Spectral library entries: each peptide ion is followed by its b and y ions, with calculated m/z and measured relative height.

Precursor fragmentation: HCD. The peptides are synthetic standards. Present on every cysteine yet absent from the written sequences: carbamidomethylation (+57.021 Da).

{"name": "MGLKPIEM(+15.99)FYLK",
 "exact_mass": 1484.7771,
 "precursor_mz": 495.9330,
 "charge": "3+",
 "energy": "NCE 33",
 "mz": [147.113, 189.069, 260.197, 302.153, 423.260, 430.248, 458.735, 527.301, 528.775, 570.329, 592.823, 640.385, 649.365, 677.876, 717.364, 769.428, 846.407, 916.463, 959.491, 1056.543, 1063.531, 1184.638],
 "intensity": [21, 12, 17, 3, 10, 1, 4, 2, 19, 16, 25, 5, 1, 24, 12, 5, 16, 4, 5, 100, 2, 2],
 "ann": ["y1", "b2", "y2", "b3", "y3", "b4", "b8++", "b5", "y8++", "y4", "y9++", "b6", "y10++", "y11++", "y5", "b7", "y6", "b8", "y7", "y8", "b9", "y9"]}

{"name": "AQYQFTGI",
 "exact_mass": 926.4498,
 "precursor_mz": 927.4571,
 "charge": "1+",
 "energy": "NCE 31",
 "mz": [189.123, 200.103, 290.171, 363.166, 437.239, 491.225, 565.298, 638.293, 739.341],
 "intensity": [5, 100, 7, 37, 8, 17, 3, 12, 3],
 "ann": ["y2", "b2", "y3", "b3", "y4", "b4", "y5", "b5", "b6"]}

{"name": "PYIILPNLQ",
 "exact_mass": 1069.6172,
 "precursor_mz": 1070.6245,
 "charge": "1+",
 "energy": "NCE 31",
 "mz": [147.076, 260.160, 261.123, 374.203, 471.256, 487.292, 584.340, 600.376, 697.428, 811.471, 924.555],
 "intensity": [3, 12, 52, 100, 86, 74, 24, 17, 5, 5, 4],
 "ann": ["y1", "y2", "b2", "y3", "y4", "b4", "y5", "b5", "b6", "b7", "b8"]}

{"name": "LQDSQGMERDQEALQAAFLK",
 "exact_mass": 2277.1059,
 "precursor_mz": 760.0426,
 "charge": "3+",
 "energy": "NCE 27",
 "mz": [147.113, 242.150, 260.197, 357.177, 407.265, 444.209, 478.302, 549.340, 572.267, 644.783, 677.398, 695.378, 709.304, 744.823, 759.899, 790.482, 801.365, 825.419, 853.930, 861.519, 889.372, 900.913, 917.959, 936.431, 961.475, 990.562, 1009.965, 1018.989, 1066.507, 1083.018, 1118.620],
 "intensity": [4, 40, 6, 12, 4, 3, 4, 4, 3, 2, 6, 4, 2, 4, 17, 7, 1, 6, 32, 8, 2, 1, 11, 1, 27, 3, 5, 100, 1, 7, 1],
 "ann": ["y1", "b2", "y2", "b3", "y3", "b4", "y4", "y5", "b5", "b11++", "y6", "y12++", "b12++", "b13++", "y13++", "y7", "b14++", "y14++", "y15++", "y8", "b8", "b16++", "y16++", "b17++", "y17++", "y9", "b18++", "y18++", "b19++", "y19++", "y10"]}

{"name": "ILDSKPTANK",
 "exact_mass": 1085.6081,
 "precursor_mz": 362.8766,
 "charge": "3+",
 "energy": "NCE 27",
 "mz": [147.113, 227.175, 261.156, 265.650, 329.698, 332.193, 342.202, 373.214, 430.727, 433.241, 487.269, 530.293, 658.388, 745.420, 860.447],
 "intensity": [12, 7, 7, 5, 8, 5, 1, 37, 64, 6, 70, 100, 8, 17, 12],
 "ann": ["y1", "b2", "y2", "y5++", "y6++", "y3", "b3", "y7++", "y8++", "y4", "y9++", "y5", "y6", "y7", "y8"]}

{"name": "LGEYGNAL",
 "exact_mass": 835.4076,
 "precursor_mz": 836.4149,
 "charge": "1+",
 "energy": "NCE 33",
 "mz": [171.113, 203.139, 300.155, 317.182, 463.219, 520.240, 537.267, 634.283, 705.320, 723.331],
 "intensity": [36, 12, 100, 11, 9, 43, 19, 12, 37, 7],
 "ann": ["b2", "y2", "b3", "y3", "b4", "b5", "y5", "b6", "b7", "y7"]}

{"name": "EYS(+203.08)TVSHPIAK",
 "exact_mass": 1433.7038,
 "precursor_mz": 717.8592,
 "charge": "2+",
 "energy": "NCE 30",
 "mz": [147.113, 218.150, 293.113, 428.287, 565.346, 652.378, 751.446, 852.494, 1142.605],
 "intensity": [13, 44, 20, 100, 20, 92, 26, 43, 14],
 "ann": ["y1", "y2", "b2", "y4", "y5", "y6", "y7", "y8", "y9"]}

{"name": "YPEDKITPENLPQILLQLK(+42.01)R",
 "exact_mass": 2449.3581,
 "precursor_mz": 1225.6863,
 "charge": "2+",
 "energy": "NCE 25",
 "mz": [175.119, 458.309, 505.193, 586.367, 633.288, 699.451, 746.372, 812.535, 847.420, 973.594, 1031.107, 1073.515, 1095.628, 1144.155, 1150.731, 1187.558, 1263.815, 1300.642, 1377.858, 1603.953, 1705.001, 1818.085],
 "intensity": [12, 4, 3, 5, 35, 4, 62, 12, 100, 39, 29, 11, 34, 17, 57, 11, 4, 35, 5, 92, 44, 12],
 "ann": ["y1", "y3", "b4", "y4", "b5", "y5", "b6", "y6", "b7", "y16++", "y17++", "b9", "y18++", "y19++", "y9", "b10", "y10", "b11", "y11", "y13", "y14", "y15"]}

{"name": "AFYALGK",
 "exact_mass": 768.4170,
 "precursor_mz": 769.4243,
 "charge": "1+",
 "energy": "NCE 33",
 "mz": [147.113, 204.134, 219.113, 317.218, 382.176, 388.255, 453.213, 551.319, 566.297, 623.319, 698.387],
 "intensity": [11, 27, 29, 37, 100, 28, 46, 16, 4, 2, 4],
 "ann": ["y1", "y2", "b2", "y3", "b3", "y4", "b4", "y5", "b5", "b6", "y6"]}